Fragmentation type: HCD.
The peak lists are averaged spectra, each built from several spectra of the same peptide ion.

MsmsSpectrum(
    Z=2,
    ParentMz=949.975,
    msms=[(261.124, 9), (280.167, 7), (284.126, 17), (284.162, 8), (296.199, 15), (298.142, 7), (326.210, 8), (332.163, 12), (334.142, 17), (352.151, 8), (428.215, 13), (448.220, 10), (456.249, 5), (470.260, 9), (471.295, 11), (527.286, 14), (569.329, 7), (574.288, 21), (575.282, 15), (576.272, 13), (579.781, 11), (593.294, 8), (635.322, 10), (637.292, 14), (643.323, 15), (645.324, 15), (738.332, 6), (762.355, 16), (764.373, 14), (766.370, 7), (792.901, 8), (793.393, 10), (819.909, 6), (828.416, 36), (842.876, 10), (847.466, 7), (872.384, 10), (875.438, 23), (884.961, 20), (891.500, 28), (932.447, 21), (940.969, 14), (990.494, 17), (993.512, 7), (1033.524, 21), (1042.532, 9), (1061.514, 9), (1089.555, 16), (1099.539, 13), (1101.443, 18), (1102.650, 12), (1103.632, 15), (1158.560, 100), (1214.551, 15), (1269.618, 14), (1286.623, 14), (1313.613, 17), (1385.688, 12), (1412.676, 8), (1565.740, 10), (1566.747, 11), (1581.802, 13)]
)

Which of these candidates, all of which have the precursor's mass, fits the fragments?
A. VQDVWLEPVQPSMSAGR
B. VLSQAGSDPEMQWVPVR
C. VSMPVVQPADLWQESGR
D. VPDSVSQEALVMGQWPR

Candidate C. Matching the b and y ions to the spectrum gives 3 for A, 1 for B, 10 for C and 2 for D.

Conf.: 0.99
Identified fragments:
1158.560,y10+
891.500,b9-H2O+
875.438,y7+
284.126,int PAD
762.355,y6+
296.199,int PVV
940.969,precursor-H2O++
1269.618,y11-NH3+
1286.623,y11+
576.272,y5+
1581.802,y14+
1385.688,y12+
579.781,y10++
448.220,y4+
1061.514,y9+